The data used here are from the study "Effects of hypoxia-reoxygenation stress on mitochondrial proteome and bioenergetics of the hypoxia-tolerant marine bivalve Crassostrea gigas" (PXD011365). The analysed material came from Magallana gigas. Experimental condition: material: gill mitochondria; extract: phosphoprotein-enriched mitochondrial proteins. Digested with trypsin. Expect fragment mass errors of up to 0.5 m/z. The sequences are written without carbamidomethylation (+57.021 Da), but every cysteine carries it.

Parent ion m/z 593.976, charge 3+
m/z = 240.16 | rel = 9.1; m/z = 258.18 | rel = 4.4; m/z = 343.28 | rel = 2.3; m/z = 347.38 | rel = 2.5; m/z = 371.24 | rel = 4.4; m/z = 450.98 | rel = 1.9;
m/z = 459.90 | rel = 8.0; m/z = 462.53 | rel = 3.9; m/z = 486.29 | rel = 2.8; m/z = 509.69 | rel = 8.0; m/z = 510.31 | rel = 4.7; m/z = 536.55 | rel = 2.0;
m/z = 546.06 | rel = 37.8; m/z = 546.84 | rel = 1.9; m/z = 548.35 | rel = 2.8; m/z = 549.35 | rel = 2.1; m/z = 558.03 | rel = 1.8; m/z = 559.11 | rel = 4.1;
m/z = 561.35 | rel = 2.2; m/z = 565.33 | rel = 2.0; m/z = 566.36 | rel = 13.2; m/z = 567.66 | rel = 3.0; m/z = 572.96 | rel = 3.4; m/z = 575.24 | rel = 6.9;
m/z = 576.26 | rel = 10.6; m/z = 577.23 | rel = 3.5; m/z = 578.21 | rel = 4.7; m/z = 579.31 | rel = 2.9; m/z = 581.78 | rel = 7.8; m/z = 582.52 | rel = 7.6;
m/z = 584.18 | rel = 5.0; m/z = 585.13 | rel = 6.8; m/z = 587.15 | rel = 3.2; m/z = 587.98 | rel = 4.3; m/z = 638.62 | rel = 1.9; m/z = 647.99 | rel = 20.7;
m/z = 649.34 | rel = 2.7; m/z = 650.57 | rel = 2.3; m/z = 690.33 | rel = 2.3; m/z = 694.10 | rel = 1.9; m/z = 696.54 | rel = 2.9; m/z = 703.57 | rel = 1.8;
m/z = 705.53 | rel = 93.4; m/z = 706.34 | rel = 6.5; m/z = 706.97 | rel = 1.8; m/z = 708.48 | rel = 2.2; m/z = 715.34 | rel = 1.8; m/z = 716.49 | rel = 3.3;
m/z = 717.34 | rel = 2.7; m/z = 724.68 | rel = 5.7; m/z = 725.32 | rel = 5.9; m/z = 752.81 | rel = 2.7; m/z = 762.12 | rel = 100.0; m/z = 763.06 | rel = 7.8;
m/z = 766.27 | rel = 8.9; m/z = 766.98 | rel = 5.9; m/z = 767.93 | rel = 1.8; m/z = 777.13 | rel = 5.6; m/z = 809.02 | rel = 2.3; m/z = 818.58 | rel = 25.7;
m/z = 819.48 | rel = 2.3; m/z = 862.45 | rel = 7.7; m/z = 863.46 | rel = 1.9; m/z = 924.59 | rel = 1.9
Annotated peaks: 240.16 is b3-18 | 258.18 is b3 | 371.24 is b4 | 459.90 is b8^2 | 486.29 is b5 | 509.69 is y9^2 | 546.06 is b10^2 or y14^3 | 561.35 is y5 | 566.36 is y10^2 | 647.99 is y11^2 | 649.34 is b6 | 690.33 is y6 | 705.53 is y12^2 | 762.12 is y13^2 | 818.58 is y14^2 | 862.45 is y8 | 863.46 is y8+i
Rank 1: GSLLDYLRGDEVDSLK
Confidence: confident, 99%
Mods: none | Theoretical neutral mass: 1778.9050 Da | Explained intensity: 65% | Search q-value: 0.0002 | Neutral mass: 1778.906 Da